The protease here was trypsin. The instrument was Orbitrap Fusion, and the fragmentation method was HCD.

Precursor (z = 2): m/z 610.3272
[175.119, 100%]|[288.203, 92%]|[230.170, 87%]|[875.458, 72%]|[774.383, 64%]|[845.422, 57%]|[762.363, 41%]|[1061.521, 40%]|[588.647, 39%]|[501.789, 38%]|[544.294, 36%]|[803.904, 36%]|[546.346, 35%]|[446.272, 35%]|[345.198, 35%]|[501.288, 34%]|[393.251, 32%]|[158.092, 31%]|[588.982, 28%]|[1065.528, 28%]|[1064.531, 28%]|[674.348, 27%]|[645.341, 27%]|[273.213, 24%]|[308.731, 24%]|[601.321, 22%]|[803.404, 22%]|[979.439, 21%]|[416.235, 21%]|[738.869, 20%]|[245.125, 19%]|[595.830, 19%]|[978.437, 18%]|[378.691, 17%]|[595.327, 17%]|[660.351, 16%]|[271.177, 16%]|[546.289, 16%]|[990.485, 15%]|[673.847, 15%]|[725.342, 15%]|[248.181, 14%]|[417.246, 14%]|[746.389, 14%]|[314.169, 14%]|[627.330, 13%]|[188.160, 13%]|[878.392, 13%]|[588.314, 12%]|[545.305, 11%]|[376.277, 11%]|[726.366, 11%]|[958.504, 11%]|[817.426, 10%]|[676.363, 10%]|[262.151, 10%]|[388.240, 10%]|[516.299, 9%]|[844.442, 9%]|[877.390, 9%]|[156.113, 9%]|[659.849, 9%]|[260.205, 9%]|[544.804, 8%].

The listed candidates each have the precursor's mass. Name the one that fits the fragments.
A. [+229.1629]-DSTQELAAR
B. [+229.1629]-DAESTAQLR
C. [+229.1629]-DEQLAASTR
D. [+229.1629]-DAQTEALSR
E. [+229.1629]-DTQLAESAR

D
The b and y ions that match come to 3 for A, 5 for B, 3 for C, 12 for D and 3 for E.

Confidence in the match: 0.99
Matched peaks: 158.092 y1-NH3; 175.119 y1; 230.170 cleaved tag; 245.125 y2-NH3; 262.151 y2; 314.169 int. EAL; 345.198 b1; 388.240 a2; 416.235 b2; 446.272 y4; 516.299 a3; 544.294 b3; 601.321 parent-H2O++; 627.330 b4-H2O; 645.341 b4; 676.363 y6; 746.389 a5; 774.383 b5; 817.426 a6; 845.422 b6; 875.458 y8; 958.504 b7